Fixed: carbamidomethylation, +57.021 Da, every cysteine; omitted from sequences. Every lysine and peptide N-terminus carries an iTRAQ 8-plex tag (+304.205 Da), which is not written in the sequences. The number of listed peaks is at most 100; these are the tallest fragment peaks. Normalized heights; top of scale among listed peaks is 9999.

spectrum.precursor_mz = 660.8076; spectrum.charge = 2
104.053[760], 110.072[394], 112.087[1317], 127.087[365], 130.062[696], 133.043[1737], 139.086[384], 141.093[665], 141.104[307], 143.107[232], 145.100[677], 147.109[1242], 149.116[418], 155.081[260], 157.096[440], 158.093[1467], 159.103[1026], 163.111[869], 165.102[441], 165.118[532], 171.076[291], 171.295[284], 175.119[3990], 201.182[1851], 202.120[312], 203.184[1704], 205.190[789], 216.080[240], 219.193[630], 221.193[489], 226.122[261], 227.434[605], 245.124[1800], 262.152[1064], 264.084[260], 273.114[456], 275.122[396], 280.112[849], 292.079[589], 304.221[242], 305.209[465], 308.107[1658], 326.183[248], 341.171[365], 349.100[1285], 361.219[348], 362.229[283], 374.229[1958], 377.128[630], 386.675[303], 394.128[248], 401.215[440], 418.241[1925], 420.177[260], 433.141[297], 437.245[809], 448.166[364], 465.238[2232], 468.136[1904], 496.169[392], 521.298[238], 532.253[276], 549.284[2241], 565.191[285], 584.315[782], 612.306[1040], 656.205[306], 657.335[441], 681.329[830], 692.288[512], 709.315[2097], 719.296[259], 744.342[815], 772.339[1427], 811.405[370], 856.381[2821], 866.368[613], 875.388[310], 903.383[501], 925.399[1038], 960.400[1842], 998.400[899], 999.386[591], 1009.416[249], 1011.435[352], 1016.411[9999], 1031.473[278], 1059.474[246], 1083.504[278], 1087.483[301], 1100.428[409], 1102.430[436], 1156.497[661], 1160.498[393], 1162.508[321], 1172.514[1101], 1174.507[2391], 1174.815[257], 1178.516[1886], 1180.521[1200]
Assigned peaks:
175.119	y1
262.152	y2
361.219	y3
418.241	y4
549.284	y5
709.315	y6
856.381	y7
465.238	b1
612.306	b2
772.339	b3
903.383	b4
960.400	b5
1059.474	b6
158.093	y1-NH3
245.124	y2-NH3
401.215	y4-NH3
532.253	y5-NH3
692.288	y6-NH3
420.177	y7-NH3^2
437.245	a1
584.315	a2
744.342	a3
875.388	a4
1031.473	a6
349.100	int. CMG
448.166	int. CMGV
496.169	int. FCMG
104.053	Imm-M
112.087	Imm-R-NH3
133.043	Imm-C(cam)
Suggested sequence: CFCMGVSR (prob. 99%)
PTMs: only the fixed ones; Precursor error: -6.4 ppm; Measured neutral mass: 1319.601 Da

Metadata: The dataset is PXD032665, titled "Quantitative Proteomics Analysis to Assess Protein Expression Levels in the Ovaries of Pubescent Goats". Sample origin: Capra hircus. Conditions of this sample: strain: Anhui white goat; material: ovary; itraq mix: prepubertal and pubertal ovaries. The protease here was trypsin. Data were collected on Q Exactive HF.